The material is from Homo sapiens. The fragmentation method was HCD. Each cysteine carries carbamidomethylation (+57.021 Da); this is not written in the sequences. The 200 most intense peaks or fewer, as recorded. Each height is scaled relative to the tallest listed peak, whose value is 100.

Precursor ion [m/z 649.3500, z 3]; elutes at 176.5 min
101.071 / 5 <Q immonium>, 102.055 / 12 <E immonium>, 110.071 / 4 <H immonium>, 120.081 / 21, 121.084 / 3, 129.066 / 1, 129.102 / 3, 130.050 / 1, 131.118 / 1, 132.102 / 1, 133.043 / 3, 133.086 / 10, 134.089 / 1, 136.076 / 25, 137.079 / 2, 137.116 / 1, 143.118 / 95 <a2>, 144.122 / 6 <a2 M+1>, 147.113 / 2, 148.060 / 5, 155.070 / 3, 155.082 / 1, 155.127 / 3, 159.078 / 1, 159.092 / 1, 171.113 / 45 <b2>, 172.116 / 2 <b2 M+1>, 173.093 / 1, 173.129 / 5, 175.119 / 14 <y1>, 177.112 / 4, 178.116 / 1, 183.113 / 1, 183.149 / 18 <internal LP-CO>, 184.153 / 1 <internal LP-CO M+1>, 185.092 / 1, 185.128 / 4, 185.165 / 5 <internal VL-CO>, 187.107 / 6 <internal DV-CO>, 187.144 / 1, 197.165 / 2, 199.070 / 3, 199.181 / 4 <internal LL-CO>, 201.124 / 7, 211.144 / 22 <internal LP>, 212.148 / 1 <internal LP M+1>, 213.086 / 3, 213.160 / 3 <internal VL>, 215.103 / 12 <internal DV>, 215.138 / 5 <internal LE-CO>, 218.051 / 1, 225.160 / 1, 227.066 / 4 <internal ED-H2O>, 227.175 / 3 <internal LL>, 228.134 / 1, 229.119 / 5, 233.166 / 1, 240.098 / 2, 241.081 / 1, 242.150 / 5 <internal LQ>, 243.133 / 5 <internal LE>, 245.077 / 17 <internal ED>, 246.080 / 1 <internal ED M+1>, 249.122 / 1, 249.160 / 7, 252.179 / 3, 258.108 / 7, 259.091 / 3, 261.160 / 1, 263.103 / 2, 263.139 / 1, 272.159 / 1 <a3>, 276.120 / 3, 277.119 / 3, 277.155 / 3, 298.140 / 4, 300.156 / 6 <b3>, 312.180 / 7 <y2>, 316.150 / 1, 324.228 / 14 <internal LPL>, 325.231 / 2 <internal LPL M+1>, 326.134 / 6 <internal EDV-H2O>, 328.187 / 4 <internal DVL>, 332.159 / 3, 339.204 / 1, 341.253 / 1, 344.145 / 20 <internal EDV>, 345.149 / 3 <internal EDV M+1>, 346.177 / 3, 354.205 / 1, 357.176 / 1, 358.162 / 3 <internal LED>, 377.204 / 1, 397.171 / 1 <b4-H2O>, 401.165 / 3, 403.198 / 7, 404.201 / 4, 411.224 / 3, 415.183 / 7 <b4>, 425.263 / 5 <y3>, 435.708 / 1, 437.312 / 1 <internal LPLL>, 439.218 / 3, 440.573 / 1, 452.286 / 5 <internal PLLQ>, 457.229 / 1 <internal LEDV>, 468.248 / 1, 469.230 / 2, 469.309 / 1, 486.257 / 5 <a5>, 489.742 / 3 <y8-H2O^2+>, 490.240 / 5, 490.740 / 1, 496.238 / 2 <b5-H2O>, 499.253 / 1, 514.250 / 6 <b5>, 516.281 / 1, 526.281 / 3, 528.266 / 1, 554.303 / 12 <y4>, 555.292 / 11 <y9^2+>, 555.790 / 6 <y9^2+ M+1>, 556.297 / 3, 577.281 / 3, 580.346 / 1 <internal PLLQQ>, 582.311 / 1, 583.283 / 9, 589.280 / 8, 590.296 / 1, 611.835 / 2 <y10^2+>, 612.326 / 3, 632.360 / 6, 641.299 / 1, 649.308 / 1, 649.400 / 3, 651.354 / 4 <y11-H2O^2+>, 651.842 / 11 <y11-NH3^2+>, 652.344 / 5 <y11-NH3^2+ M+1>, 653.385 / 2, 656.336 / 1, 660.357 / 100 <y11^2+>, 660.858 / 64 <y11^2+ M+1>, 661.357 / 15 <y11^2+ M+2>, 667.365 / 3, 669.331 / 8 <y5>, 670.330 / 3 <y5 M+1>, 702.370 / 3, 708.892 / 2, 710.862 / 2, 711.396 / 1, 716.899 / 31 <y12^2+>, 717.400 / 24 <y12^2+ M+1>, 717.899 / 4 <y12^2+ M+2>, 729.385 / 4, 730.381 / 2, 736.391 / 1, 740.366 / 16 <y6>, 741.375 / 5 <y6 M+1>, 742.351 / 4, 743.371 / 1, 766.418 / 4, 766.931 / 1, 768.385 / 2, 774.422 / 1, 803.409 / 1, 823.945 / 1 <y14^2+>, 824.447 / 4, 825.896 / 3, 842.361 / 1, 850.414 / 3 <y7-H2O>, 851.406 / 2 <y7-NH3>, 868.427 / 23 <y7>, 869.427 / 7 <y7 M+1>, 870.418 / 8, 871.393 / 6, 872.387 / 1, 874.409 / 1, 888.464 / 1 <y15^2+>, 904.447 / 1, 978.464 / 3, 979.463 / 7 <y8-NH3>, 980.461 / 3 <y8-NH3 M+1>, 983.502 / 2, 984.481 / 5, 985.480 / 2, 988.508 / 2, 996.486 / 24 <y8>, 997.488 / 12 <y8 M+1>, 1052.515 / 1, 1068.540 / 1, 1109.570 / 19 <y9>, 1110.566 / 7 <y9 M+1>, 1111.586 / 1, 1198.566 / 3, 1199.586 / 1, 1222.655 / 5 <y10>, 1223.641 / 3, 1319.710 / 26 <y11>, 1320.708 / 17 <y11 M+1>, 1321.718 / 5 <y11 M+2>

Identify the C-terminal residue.
Arginine, symbol R.

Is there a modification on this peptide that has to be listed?
None.

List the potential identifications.
GLEDVLPLLQQADELHR (99%)

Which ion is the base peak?
Ion y11^2+ is the peak at m/z 660.357: the last 11 residues (PLLQQADELHR), charge 2+.